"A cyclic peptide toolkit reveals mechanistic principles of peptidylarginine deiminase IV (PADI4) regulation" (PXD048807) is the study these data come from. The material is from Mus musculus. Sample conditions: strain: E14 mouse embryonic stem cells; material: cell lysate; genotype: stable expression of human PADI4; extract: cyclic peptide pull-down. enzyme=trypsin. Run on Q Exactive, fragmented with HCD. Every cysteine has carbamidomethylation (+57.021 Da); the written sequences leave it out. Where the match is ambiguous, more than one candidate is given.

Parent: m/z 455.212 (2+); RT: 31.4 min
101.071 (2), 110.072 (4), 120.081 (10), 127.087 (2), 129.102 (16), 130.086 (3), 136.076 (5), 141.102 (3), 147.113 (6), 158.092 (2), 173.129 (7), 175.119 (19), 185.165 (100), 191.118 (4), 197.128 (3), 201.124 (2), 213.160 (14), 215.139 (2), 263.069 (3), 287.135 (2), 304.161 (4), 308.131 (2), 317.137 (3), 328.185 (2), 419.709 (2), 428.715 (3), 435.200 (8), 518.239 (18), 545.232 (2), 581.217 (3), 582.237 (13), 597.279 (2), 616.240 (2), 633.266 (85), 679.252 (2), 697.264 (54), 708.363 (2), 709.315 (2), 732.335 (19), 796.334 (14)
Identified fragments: 158.092 = y(1)-NH3 | 175.119 = y(1) | 185.165 = a(2) | 213.160 = b(2) | 263.069 = internal-DM[Oxidation] | 287.135 = y(2)-NH3 | 304.161 = y(2) | 328.185 = b(3) | 435.200 = y(3) | 518.239 = y(4)-CH4SO | 582.237 = y(4) | 633.266 = y(5)-CH4SO | 679.252 = y(5)-H2O | 697.264 = y(5) | 732.335 = y(6)-CH4SO | 796.334 = y(6)
Candidate: LVDM[Oxidation]MER
Match probability: 98%
Elemental formula: C36H64N10O13S2; Theoretical neutral mass: 908.4096 Da; Backbone bonds with an ion: 6 of 6; Order not fixed by the main ion series: none